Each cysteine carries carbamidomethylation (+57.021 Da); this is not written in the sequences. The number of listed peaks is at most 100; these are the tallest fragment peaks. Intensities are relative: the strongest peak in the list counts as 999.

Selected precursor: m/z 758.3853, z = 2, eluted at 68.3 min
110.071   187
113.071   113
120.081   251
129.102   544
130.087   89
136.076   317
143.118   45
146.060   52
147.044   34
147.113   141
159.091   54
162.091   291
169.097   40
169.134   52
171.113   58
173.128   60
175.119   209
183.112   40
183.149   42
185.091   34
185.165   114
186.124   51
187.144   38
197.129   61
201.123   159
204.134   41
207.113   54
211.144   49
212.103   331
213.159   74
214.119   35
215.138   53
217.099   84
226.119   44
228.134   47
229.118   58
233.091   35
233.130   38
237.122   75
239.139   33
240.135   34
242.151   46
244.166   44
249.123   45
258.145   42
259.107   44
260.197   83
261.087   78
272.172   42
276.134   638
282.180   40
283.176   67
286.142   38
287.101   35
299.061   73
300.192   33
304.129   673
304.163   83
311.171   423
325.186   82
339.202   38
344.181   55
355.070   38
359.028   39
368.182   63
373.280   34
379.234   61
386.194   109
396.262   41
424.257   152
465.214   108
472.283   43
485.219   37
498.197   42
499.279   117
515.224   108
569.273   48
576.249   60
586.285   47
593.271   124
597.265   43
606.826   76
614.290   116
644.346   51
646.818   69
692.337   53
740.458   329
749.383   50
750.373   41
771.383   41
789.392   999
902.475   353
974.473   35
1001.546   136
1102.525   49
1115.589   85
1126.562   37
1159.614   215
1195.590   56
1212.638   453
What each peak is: 147.113 y1 +K | 204.134 y2 +G | 465.214 y4 +CT | 593.271 y5 +Q | 692.337 y6 +V | 789.392 y7 +P | 902.475 y8 +L | 1001.546 y9 +V | 1115.589 y10 +N | 1212.638 y11 +P | 606.826 y11++ | 304.129 b2 +[+26.0157]-YN | 515.224 b4 +PN | 614.290 b5 +V | 129.102 y1-H2O | 130.087 y1-NH3 | 186.124 y2-H2O | 576.249 y5-NH3 | 771.383 y7-H2O | 386.194 y7-H2O++ | 287.101 b2-NH3 | 498.197 b4-NH3 | 597.265 b5-NH3 | 162.091 a1 | 276.134 a2 | 749.383 precursor-H2O++ | 169.134 int(PV-CO) | 183.149 int(LP-CO) | 185.165 int(VL-CO) | 197.129 int(PV) | 211.144 int(LP) | 212.103 int(NP) | 213.159 int(VL) | 214.119 int(NV) | 228.134 int(VQ) | 311.171 int(PNV) | 325.186 int(PVQ) | 424.257 int(PNVL) | 485.219 int(PVQC) | 136.076 Imm-Y
Interpretation: [+26.0157]-YNPNVLPVQCTGK
Conf.: 65%
Other contenders: something unlisted - 35%
Neutral mass: 1514.756 Da

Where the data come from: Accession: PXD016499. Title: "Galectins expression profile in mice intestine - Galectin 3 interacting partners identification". The sample is from Mus musculus. The sample: strain: C57BL/6; material: jejunum enterocytes. Digestion protease: trypsin. Spectra were acquired by HCD fragmentation.